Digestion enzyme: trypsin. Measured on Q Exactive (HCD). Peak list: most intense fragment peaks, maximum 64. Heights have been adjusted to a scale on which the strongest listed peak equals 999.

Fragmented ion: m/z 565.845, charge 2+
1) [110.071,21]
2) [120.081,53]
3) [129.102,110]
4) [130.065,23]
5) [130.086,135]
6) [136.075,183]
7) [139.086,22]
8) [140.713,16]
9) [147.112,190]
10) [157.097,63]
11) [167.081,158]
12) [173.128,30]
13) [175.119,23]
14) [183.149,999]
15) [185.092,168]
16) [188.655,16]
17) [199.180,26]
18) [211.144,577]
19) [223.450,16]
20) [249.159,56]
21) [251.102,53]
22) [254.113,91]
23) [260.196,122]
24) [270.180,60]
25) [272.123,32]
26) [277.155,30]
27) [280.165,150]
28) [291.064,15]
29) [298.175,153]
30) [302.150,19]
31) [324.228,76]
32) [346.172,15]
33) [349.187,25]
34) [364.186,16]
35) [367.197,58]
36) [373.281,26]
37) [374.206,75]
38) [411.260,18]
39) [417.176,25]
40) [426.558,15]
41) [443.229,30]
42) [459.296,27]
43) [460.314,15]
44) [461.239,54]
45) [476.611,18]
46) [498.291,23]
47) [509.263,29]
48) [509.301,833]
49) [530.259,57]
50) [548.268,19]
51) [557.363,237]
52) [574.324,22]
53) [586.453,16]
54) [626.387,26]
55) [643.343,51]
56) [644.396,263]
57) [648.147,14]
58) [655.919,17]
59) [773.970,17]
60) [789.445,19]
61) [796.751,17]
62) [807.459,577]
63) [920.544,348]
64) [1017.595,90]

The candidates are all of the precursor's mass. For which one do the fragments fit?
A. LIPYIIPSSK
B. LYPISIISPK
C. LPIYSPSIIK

C, LPIYSPSIIK.

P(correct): 99%
Fragment matches: 147.112: y1; 260.196: y2; 373.281: y3; 460.314: y4; 557.363: y5; 644.396: y6; 807.459: y7; 920.544: y8; 1017.595: y9; 509.301: y9 2+; 211.144: b2; 324.228: b3; 574.324: b5; 129.102: y1-H2O; 130.086: y1-NH3; 270.180: y5-H2O 2+; 626.387: y6-H2O; 789.445: y7-H2O; 183.149: a2; 157.097: internal-SP-CO; 167.081: internal-SP-H2O; 185.092: internal-SP; 249.159: internal-IY-CO; 251.102: internal-YS; 254.113: internal-SPS-H2O; 272.123: internal-SPS; 277.155: internal-IY; 280.165: internal-PSI-H2O; 298.175: internal-PSI; 364.186: internal-IYS; 374.206: internal-PIY; 411.260: internal-PSII; 461.239: internal-PIYS; 136.075: imm(Y)